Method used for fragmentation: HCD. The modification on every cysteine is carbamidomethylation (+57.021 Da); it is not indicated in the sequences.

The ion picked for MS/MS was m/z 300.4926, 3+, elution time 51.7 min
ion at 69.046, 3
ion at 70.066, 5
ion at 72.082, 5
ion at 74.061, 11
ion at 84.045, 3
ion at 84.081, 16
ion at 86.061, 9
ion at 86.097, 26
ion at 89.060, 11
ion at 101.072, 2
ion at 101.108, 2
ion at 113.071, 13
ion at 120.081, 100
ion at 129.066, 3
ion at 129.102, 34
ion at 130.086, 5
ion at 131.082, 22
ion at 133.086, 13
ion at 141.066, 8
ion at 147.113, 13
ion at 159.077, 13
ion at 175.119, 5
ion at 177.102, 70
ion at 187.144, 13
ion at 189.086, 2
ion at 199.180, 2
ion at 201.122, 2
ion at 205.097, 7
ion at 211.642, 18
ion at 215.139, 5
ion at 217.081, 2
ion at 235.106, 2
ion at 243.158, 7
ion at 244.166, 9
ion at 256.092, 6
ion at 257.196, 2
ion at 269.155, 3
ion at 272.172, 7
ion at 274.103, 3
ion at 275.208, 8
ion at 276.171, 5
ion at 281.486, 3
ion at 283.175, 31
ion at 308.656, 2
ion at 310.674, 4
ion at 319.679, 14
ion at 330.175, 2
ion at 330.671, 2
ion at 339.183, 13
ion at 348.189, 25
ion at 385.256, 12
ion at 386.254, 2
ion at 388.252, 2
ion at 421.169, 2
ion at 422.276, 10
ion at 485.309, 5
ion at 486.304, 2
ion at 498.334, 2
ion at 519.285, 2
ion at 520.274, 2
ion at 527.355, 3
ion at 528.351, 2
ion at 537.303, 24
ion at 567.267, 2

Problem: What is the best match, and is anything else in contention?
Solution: GFGTDFKK
Match confidence: 99%

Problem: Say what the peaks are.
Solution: y1+ (147.113), y1++ (74.061), y2+ (275.208), y3+ (422.276), y3++ (211.642), y4+ (537.303), y4++ (269.155), y5++ (319.679), y6++ (348.189), y7+++ (281.486), b2+ (205.097), y1-H2O+ (129.102), y1-NH3+ (130.086), y2-H2O+ (257.196), y4-NH3+ (520.274), y5-H2O++ (310.674), y6-H2O++ (339.183), a2+ (177.102), internal-GT-CO (131.082), internal-GT-H2O (141.066), internal-GT (159.077), internal-TD-CO (189.086), internal-TD (217.081), internal-GTD-H2O (256.092), internal-GTD (274.103), internal-FK (276.171), internal-FGTD (421.169), imm K-NH3 (84.081), imm K (101.108), imm F (120.081)